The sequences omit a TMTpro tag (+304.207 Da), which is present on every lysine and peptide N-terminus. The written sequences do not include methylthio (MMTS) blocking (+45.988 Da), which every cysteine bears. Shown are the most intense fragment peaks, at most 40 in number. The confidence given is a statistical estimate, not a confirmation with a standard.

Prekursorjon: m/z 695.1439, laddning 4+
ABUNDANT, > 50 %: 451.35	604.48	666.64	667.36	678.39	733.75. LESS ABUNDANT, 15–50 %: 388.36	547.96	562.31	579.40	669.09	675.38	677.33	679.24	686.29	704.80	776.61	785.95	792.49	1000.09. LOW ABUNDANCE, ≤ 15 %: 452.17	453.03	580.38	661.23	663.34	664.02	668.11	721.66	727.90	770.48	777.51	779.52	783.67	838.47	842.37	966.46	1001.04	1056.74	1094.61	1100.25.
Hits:
- QLEYQQLEDDKLSQK (0.99)
Mods: only the fixed ones
Calculated monoisotopic mass: 2776.5429 Da
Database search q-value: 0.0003
Source protein: Band 4.1-like protein 3 (EPB41L3, Q9Y2J2)
Protein positions: 76-90
Species: Homo sapiens
Interpreted peaks: y1 451.35; y2 579.40; y4 779.52; y6^2+ 664.02; y7^2+ 721.66; y8^2+ 785.95; y9^2+ 842.37; b3 675.38; b4 838.47; b5 966.46; b6 1094.61; b6^2+ 547.96; b7^2+ 604.48; b8^2+ 669.09; b11^2+ 1000.09; b12^2+ 1056.74; b13^2+ 1100.25; y9^3+ or y2-NH3 562.31; y1 isotope 452.17; y2 isotope 580.38

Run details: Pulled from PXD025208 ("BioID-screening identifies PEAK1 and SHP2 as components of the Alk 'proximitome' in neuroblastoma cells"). The biological material was derived from Homo sapiens. The study used BioID proximity labelling to identify proteins near the receptor tyrosine kinase ALK in neuroblastoma cells. Cells expressing inducible ALK-BirA* fusions were stimulated with ALKAL ligands with or without the ALK inhibitor lorlatinib. Biotinylated proteins were pulled down and quantified by TMT multiplexing. Experimental condition: strain: neuroblastoma cell line expressing inducible ALK-BirA*; material: cells; extract: streptavidin pull-down of biotinylated proteins. Digestion: trypsin. Mass spectrometer: Orbitrap Fusion Lumos. Fragmentation method: CID. The fragment scans are low resolution (about ±0.5 m/z).